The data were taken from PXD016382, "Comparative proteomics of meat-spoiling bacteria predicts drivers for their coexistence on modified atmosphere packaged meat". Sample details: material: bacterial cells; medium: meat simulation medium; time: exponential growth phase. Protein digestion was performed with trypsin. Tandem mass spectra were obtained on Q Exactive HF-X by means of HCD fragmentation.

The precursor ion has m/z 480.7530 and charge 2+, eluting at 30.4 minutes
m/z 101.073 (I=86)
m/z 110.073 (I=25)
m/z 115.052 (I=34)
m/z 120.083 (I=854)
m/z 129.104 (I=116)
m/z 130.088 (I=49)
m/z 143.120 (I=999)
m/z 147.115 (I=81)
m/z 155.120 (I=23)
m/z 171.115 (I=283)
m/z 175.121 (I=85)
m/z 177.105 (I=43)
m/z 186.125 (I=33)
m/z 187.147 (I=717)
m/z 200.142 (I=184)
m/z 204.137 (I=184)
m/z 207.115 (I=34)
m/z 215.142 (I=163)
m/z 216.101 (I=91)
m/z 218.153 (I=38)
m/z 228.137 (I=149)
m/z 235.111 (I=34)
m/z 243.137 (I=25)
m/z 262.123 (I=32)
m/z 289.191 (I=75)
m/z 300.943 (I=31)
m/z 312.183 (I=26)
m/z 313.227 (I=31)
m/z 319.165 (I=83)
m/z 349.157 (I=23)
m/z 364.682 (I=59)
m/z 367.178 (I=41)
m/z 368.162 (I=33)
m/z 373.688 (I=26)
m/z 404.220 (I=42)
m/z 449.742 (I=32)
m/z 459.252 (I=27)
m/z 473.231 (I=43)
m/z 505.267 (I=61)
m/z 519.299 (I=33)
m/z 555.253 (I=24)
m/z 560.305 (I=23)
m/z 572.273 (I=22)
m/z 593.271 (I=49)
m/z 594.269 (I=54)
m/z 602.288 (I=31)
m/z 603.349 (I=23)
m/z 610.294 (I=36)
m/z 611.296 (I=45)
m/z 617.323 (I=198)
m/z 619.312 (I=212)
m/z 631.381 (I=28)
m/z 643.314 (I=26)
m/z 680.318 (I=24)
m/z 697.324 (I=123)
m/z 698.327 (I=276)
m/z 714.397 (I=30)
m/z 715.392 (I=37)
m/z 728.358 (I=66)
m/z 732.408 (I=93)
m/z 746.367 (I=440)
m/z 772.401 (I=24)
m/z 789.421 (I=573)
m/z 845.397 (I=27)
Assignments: 175.121 is y1 +R, 312.183 is y2 +H, 459.252 is y3 +F, 560.305 is y4 +T, 617.323 is y5 +G, 746.367 is y6 +E, 373.688 is y6++, 215.142 is b2 +TL, 728.358 is y6-H2O, 364.682 is y6-H2O++, 187.147 is a2, 110.073 is imm. H, 120.083 is imm. F
Matches:
1. TLEGTFHR	very strong, 98%
Molecular formula: C42H65N13O13 | Calculated mass: 959.4825 Da | Share of listed intensity explained: 36% | Bonds covered: 6 of 7 | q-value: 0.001 | Order not fixed by the main ion series: T1-L2
Probably co-isolated: GGFSQYDGK/2 at m/z 479.72, with 115.052 is b2, 147.115 is y1, 204.137 is y2, 262.123 is b3, 319.165 is y3, 349.157 is b4, 610.294 is y5, 697.324 is y6